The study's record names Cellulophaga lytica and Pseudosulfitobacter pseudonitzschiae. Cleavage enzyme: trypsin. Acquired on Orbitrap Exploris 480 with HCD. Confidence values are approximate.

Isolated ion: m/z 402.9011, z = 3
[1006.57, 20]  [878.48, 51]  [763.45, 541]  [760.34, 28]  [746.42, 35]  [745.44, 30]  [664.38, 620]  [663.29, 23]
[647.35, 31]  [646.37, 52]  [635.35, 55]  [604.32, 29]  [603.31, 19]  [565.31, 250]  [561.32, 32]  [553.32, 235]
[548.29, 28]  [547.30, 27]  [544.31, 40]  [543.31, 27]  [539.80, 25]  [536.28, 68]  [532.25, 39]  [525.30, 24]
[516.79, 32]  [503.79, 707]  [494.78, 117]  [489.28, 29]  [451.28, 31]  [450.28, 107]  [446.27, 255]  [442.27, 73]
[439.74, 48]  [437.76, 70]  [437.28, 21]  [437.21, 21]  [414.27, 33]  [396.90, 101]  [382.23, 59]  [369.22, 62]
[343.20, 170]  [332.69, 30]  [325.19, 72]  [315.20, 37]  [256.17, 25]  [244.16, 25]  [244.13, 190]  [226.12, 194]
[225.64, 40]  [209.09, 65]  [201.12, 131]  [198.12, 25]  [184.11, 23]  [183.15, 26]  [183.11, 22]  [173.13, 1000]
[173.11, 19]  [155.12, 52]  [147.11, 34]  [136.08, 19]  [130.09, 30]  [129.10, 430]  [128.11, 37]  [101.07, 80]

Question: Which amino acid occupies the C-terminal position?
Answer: Lysine, written K.

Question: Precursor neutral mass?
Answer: Applying (m/z − 1.00728) × 3 yields 1205.681 Da.

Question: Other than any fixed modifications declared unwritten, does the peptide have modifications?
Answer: Modifications to report: none.

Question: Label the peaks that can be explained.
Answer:
ion	m/z
y1 +K	147.11
y3 +RF	450.28
y3++	225.64
y4 +D	565.31
y5 +V	664.38
y5++	332.69
y6 +V	763.45
y6++	382.23
y7++ +K	446.27
y8 +D	1006.57
y8++	503.79
y9++ +V	553.32
y9+++	369.22
b2 +TV	201.12
b5 +DKV	543.31
y1-H2O	129.10
y1-NH3	130.09
y4-H2O	547.30
y4-NH3	548.29
y5-H2O	646.37
y5-NH3	647.35
y6-H2O	745.44
y6-NH3	746.42
y7-NH3++	437.76
y8-H2O++	494.78
b2-H2O	183.11
b5-H2O	525.30
a2	173.13
precursor-H2O+++	396.90
int. DK	244.13
int. VDK	343.20
int. VDKV	442.27

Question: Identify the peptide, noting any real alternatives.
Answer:
#1 TVDKVVDRFK - 99%